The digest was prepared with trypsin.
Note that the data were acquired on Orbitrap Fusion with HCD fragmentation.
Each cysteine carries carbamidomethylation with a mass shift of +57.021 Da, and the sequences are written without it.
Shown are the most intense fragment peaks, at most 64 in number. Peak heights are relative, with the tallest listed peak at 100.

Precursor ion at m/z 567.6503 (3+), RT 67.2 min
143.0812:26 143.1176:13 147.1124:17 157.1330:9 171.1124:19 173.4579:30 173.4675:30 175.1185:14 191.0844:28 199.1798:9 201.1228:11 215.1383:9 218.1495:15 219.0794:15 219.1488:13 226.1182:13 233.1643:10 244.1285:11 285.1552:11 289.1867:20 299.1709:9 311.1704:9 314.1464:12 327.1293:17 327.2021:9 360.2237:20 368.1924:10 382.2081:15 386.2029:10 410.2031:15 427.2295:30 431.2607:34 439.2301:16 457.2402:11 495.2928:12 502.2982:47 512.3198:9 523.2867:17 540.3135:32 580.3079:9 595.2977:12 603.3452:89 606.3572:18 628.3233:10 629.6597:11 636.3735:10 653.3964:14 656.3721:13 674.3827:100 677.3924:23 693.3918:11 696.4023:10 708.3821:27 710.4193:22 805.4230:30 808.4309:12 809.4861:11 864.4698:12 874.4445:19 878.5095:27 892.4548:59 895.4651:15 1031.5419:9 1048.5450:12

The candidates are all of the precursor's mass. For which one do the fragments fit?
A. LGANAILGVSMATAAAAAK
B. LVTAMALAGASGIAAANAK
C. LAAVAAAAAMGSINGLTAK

A. b and y ions with a match: 17 for A, 2 for B and 4 for C.

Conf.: 0.99
Annotated peaks: 143.0812 internal AA, 143.1176 a2, 147.1124 y1, 171.1124 b2, 191.0844 internal SM-CO, 201.1228 y2-NH3, 218.1495 y2, 219.0794 internal SM, 226.1182 internal GVS-H2O, 244.1285 internal GVS, 285.1552 internal AAAA, 289.1867 y3, 299.1709 internal NAI, 314.1464 internal GANA, 360.2237 y4, 410.2031 b5-NH3, 427.2295 b5, 431.2607 y5, 502.2982 y6, 512.3198 a6, 523.2867 b6-NH3, 540.3135 b6, 603.3452 y7, 636.3735 b7-NH3, 653.3964 b7, 656.3721 y8-H2O, 674.3827 y8, 693.3918 b8-NH3, 710.4193 b8, 805.4230 y9, 809.4861 b9, 874.4445 y10-H2O, 878.5095 b10-H2O, 892.4548 y10, 1048.5450 y12